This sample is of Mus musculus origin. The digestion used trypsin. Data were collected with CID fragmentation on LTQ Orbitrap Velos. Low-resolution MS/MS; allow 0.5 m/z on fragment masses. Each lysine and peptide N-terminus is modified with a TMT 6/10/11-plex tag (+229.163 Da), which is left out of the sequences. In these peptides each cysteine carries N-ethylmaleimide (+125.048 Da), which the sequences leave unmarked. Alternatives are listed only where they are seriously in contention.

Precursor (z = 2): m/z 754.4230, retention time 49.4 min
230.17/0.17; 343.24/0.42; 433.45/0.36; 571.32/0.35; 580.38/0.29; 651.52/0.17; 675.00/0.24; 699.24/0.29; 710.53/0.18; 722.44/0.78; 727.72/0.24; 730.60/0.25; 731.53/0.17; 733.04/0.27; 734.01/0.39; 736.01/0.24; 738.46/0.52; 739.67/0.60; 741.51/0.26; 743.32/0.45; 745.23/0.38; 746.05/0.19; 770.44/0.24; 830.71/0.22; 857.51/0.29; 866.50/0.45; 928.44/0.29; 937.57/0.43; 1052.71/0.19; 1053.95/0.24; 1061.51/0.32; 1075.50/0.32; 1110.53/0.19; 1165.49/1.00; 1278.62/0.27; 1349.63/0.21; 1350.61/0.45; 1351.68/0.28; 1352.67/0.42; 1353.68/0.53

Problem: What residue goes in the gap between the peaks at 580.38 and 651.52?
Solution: The spacing comes out at 71.14. That corresponds to alanine (A), residue mass 71.04.

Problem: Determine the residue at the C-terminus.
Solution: K = lysine.

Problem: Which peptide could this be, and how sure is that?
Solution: ICAGASAFGK [0.99]

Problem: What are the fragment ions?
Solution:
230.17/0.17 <unassigned>; 343.24/0.42 <b1>; 433.45/0.36 <y2>; 571.32/0.35 <b2>; 580.38/0.29 <y3>; 651.52/0.17 <y4>; 675.00/0.24 <unassigned>; 699.24/0.29 <b4>; 710.53/0.18 <unassigned>; 722.44/0.78 <unassigned>; 727.72/0.24 <unassigned>; 730.60/0.25 <unassigned>; 731.53/0.17 <unassigned>; 733.04/0.27 <unassigned>; 734.01/0.39 <unassigned>; 736.01/0.24 <unassigned>; 738.46/0.52 <y5>; 739.67/0.60 <unassigned>; 741.51/0.26 <unassigned>; 743.32/0.45 <unassigned>; 745.23/0.38 <precursor-H2O^2+>; 746.05/0.19 <unassigned>; 770.44/0.24 <b5>; 830.71/0.22 <unassigned>; 857.51/0.29 <b6>; 866.50/0.45 <y7>; 928.44/0.29 <b7>; 937.57/0.43 <y8>; 1052.71/0.19 <unassigned>; 1053.95/0.24 <unassigned>; 1061.51/0.32 <unassigned>; 1075.50/0.32 <b8>; 1110.53/0.19 <unassigned>; 1165.49/1.00 <y9>; 1278.62/0.27 <unassigned>; 1349.63/0.21 <unassigned>; 1350.61/0.45 <unassigned>; 1351.68/0.28 <unassigned>; 1352.67/0.42 <unassigned>; 1353.68/0.53 <unassigned>

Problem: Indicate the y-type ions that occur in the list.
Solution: y2, y3, y4, y5, y7, y8 and y9.